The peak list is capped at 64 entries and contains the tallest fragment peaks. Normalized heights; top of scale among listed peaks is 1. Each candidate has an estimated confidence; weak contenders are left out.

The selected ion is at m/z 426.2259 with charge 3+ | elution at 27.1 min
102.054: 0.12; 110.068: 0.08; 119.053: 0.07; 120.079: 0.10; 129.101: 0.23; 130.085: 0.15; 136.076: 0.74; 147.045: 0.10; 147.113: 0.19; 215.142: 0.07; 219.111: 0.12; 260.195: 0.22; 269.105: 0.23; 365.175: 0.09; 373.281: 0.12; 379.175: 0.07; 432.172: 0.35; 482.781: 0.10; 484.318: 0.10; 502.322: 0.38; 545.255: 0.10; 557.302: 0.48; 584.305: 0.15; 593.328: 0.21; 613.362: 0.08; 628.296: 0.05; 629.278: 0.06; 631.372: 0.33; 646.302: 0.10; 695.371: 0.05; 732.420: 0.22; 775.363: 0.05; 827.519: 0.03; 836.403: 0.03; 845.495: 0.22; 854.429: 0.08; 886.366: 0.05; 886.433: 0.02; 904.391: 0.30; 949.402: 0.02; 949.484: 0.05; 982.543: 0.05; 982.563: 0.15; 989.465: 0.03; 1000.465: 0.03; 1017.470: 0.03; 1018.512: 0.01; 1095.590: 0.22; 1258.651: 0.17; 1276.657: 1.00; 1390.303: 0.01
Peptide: YMHLTEEILK
Match confidence: confident
Alternative assignments: none
Mods: none; Chemical formula: C58H93N13O17S; Monoisotopic mass: 1275.6533 Da; Matched intensity: 79%; Backbone bonds with an ion: 9 of 9; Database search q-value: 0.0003; From protein: chalcone synthase (LOC101513808, A0A1S2YC92); Position in protein: 69-78; Protein's organism: Cicer arietinum
Assigned peaks: 102.054 [E immonium], 129.101 [y1-18], 130.085 [y1-17], 136.076 [Y immonium], 147.113 [y1], 260.195 [y2], 269.105 [int(MH)], 373.281 [y3], 379.175 [b6-18^2], 432.172 [b3], 482.781 [y8-18^2], 484.318 [y4-18], 502.322 [y4], 545.255 [b4], 557.302 [y9^2], 613.362 [y5-18], 628.296 [b5-18], 631.372 [y5], 646.302 [b5], 732.420 [y6], 845.495 [y7], 886.366 [b7-18], 904.391 [b7], 982.563 [y8], 1017.470 [b8], 1095.590 [y9-18], 1276.657 [precursor]

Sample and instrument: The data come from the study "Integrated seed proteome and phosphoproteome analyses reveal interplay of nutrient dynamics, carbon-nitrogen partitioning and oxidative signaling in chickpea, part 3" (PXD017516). Organism(s): Cicer arietinum. Cleavage enzyme: trypsin. The mass spectrometer used for acquisition was TripleTOF 6600.